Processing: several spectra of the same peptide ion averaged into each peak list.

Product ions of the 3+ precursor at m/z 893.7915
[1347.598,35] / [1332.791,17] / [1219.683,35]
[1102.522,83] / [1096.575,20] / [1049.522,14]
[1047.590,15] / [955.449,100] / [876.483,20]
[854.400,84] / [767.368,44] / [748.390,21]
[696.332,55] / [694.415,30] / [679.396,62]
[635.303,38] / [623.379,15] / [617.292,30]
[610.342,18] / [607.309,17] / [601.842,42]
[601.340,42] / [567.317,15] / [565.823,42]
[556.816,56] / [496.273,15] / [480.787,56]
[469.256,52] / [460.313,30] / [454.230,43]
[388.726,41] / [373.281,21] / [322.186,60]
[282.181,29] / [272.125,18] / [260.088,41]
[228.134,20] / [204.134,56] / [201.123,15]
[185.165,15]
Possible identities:
- ALHFPLPLASTALNMFTSASNAGYGK (secure, 99%)
Modifications: none; Theoretical neutral mass: 2678.3527 Da; Intensity explained: 66%; Bonds covered: 14 of 25; From protein: L-threonate dehydrogenase (ltnD, Q46888); Order taken from the database: A1-H3, P5-L6, L8-A9, T11-A12, N14-M15, S20-Y24, G25-K26
Assigned peaks: 204.134 = y2 | 228.134 = internal LN | 282.181 = internal PLA | 322.186 = b3 | 388.726 = b7++ | 469.256 = b4 | 480.787 = b9++ | 565.823 = b11-H2O++ | 601.340 = b12-H2O++ | 601.842 = b12-H2O++ 13C | 610.342 = b12++ | 679.396 = b6 | 696.332 = y7 | 767.368 = y8 | 854.400 = y9 | 955.449 = y10 | 1047.590 = b10 | 1102.522 = y11 | 1219.683 = b12 | 1347.598 = y13

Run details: The specimen is from Escherichia coli. Fragmentation was carried out by HCD.